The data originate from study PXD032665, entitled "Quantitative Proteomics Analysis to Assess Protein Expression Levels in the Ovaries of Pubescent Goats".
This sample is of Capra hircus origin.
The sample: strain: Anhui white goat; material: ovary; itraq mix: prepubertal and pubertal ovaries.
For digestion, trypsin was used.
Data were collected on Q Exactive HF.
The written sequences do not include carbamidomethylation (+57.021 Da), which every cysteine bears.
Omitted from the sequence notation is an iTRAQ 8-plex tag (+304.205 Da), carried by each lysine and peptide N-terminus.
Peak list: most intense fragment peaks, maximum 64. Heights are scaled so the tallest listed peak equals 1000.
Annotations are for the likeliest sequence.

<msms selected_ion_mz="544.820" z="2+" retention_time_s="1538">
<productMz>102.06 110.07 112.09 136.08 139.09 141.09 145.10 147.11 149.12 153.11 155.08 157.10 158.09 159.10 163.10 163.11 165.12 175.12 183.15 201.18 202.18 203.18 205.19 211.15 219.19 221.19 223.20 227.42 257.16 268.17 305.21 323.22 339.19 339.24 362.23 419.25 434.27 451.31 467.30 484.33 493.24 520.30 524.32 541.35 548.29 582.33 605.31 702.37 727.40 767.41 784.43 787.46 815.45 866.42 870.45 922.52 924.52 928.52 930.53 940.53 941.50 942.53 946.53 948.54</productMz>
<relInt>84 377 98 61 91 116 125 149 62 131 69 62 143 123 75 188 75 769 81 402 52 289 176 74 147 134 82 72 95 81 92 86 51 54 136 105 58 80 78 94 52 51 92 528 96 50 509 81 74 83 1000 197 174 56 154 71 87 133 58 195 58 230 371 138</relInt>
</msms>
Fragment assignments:
175.12 y1
484.33 y4
541.35 y5
727.40 y7
362.23 b1
419.25 b2
548.29 b3
605.31 b4
702.37 b5
815.45 b6
158.09 y1-NH3
257.16 y2-NH3
467.30 y4-NH3
524.32 y5-NH3
520.30 a3
787.46 a6
268.17 int GPL
102.06 E immonium
112.09 R-NH3 immonium
305.21 whole tag
Best match: GGEGPLVR
Estimated confidence: 99%
Competing matches: none
Elemental formula: C40[13C]7H81N14[15N]O14; Calculated mass: 1087.6293 Da; Backbone bonds with an ion: 7 of 7; Precursor neutral mass: 1087.625 Da; Stretches of unproven order: none